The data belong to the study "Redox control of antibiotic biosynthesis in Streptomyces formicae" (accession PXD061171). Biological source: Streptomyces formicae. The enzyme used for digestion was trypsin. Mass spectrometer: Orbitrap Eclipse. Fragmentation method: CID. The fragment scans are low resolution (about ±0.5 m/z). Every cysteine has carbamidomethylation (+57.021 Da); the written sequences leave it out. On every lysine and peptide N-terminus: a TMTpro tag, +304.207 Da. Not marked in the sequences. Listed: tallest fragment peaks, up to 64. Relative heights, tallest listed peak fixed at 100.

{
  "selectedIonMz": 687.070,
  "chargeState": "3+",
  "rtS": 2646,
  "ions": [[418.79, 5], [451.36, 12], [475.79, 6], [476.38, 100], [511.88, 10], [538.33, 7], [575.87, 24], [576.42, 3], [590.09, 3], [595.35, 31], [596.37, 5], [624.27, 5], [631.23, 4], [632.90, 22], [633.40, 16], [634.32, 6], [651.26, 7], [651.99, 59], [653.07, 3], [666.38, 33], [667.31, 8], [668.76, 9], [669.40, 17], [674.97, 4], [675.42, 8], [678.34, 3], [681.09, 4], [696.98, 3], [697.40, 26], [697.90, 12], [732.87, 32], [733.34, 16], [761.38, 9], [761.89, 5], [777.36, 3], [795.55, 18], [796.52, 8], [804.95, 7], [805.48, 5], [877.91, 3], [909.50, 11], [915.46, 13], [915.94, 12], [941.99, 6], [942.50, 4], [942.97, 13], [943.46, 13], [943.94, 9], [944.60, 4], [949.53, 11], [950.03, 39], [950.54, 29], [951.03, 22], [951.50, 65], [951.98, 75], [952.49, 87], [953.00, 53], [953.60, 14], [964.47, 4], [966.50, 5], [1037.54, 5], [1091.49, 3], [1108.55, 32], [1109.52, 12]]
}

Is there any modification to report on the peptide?
No, there is none to report.

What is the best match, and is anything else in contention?
KVDAQNEAGSK (confidence 0.99)

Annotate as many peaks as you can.
451.36 y1; 538.33 y2; 595.35 y3; 666.38 y4; 795.55 y5; 909.50 y6; 1037.54 y7; 1108.55 y8; 418.79 b2++; 951.50 b3; 476.38 b3++; 511.88 b4++; 575.87 b5++; 632.90 b6++; 697.40 b7++; 732.87 b8++; 761.38 b9++; 804.95 b10++; 596.37 y3 13C; 667.31 y4 13C; 796.52 y5 13C; 1109.52 y8 13C

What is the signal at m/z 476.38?
The peak at m/z 476.38 is assigned to b3++, which represents the first 3 residues (KVD), charge 2+.

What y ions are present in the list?
y1, y2, y3, y4, y5, y6, y7 and y8.